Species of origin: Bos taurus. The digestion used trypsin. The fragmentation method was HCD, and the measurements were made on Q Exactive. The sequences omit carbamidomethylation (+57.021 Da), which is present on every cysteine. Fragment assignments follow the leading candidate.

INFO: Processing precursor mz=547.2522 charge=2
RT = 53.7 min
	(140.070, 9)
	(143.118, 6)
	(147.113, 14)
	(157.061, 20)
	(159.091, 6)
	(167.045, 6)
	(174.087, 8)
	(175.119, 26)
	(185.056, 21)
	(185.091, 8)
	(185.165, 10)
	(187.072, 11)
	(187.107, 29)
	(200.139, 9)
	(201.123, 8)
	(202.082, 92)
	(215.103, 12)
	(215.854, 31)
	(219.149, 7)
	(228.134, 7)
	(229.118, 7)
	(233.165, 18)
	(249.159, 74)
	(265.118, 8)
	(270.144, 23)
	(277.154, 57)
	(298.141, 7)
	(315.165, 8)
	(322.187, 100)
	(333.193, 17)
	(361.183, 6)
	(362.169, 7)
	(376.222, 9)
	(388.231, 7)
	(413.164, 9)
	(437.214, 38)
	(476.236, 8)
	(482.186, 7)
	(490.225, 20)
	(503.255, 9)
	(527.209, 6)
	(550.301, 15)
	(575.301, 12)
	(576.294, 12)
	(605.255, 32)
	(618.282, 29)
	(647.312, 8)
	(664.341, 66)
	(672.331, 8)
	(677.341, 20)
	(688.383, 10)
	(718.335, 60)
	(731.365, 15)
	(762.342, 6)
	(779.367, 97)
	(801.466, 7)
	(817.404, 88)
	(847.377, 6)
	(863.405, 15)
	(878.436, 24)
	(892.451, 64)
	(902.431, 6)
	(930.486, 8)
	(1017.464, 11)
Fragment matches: 147.113 = y1+ +K, 333.193 = y2+ +W, 576.294 = y4+ +GW, 677.341 = y5+ +T, 863.405 = y7+ +GE, 159.091 = imm(W)
Top hit: ETGETGWWK
Probability: 0.90
Bonds covered: 5 of 8; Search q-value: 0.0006; From protein: CD2 associated protein (CD2AP, A0A3Q1ME19); Protein's organism: Bos taurus; Order taken from the database: E1-T2, G3-E4, G6-W7
Another precursor seems to contribute: SNLDNIDFR [z=2] - 175.119 = y1+, 202.082 = b2+, 315.165 = b3+, 322.187 = y2+, 437.214 = y3+, 550.301 = y4+, 664.341 = y5+, 779.367 = y6+, 892.451 = y7+